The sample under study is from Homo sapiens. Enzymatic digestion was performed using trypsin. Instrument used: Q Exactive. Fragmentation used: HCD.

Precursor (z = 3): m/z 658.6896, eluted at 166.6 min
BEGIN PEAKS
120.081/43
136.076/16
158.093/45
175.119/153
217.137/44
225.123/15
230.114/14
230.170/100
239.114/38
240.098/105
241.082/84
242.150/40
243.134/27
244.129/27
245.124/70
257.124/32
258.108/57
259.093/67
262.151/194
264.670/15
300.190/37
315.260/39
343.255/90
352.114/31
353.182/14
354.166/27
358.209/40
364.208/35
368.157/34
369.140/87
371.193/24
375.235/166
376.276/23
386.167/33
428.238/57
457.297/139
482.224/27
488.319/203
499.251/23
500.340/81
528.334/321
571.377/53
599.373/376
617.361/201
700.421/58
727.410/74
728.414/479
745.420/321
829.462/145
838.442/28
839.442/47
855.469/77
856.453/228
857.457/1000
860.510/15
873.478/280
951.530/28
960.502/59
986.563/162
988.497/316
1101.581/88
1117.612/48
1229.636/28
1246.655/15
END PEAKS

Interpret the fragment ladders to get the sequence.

The neutral mass calculated from the precursor m/z 658.6896 and charge 3+ is 1973.047 Da.

y series, read from the C-terminus, beginning at water plus a proton (19.018):
y1 175.119: +156.101 = R
y2 262.151: +87.032 = S
y3 375.235: +113.084 = L/I
y4 488.319: +113.084 = L/I
y5 617.361: +129.042 = E
y6 745.420: +128.059 = Q
y7 873.478: +128.058 = Q
y8 986.563: +113.085 = L/I
y9 1117.612: +131.049 = M
y10 1246.655: +129.043 = E
The whole peptide (MH+) lies 727.40 above the last y ion, matching a gap, not read here

b ions read from the N-terminal end; the starting point is a proton (1.007):
b1 343.255: +342.248 = L/I with the terminal +229.16
b2 457.297: +114.042 = N
b3 528.334: +71.037 = A
b4 599.373: +71.039 = A
b5 728.414: +129.041 = E
b6 857.457: +129.043 = E
b7 988.497: +131.040 = M
b8 1101.581: +113.084 = L/I
b9 1229.636: +128.055 = Q

The peptide in the match is [+229.1629]-LNAAEEMLQQELLSR, at 1973.045 Da by calculation. These steps cannot tell L from I.

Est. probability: 99%
Assigned peaks: y1-NH3+ 158.093; y1+ 175.119; internal EL-H2O 225.123; internal QE-CO 230.114; intact tag 230.170; internal QE-H2O 240.098; internal EE-H2O 241.082; internal LQ 242.150; internal EL 243.134; y2-NH3+ 245.124; internal QQ 257.124; internal QE 258.108; internal EE 259.093; y2+ 262.151; a1+ 315.260; b1+ 343.255; internal QEL-H2O 353.182; y3-NH3+ 358.209; y6-H2O++ 364.208; internal QQE-H2O 368.157; internal QEL 371.193; y3+ 375.235; internal QQE 386.167; y7-H2O++ 428.238; b2+ 457.297; y4+ 488.319; internal LQQE 499.251; a3+ 500.340; b3+ 528.334; a4+ 571.377; b4+ 599.373; y5+ 617.361; a5+ 700.421; y6-H2O+ 727.410; b5+ 728.414; y6+ 745.420; a6+ 829.462; b6-H2O+ 839.442; y7-H2O+ 855.469; y7-NH3+ 856.453; b6+ 857.457; y7+ 873.478; a7+ 960.502; y8+ 986.563; b7+ 988.497; b8+ 1101.581; y9+ 1117.612; b9+ 1229.636; y10+ 1246.655